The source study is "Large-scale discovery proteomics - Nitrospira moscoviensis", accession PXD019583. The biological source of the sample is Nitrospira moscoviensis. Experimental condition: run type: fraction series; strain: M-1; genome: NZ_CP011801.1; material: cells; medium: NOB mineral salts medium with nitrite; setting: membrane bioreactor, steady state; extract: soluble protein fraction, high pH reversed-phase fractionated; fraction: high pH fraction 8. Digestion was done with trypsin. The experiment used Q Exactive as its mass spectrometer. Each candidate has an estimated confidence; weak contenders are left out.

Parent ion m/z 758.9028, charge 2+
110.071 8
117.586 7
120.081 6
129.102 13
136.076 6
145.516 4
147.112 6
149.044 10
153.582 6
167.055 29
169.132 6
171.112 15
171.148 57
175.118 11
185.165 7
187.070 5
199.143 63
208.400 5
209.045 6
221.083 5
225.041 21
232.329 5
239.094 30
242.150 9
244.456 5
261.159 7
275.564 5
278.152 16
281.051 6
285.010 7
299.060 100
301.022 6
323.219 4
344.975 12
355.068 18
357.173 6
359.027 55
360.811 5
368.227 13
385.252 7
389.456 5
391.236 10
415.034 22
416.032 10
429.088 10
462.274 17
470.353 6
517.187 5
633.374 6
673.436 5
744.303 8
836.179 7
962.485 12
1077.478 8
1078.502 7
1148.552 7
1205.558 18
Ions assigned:
y1-H2O+ 129.102
y1+ 147.112
a2+ 171.148
b2+ 199.143
internal IGA 242.150
y2+ 278.152
internal IGAD 357.173
y3+ 391.236
y4+ 462.274
y9+ 962.485
y11+ 1148.552
Proposed peptides:
* VVIGADSDQAVAIMK, probability 99%
Mods: none
Share of listed intensity explained: 28%
Backbone bonds with an ion: 7 of 14
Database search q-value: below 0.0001
Precursor neutral mass: 1515.791 Da
Residues whose order the peaks leave open: I3-G4, A5-D6, S7-V11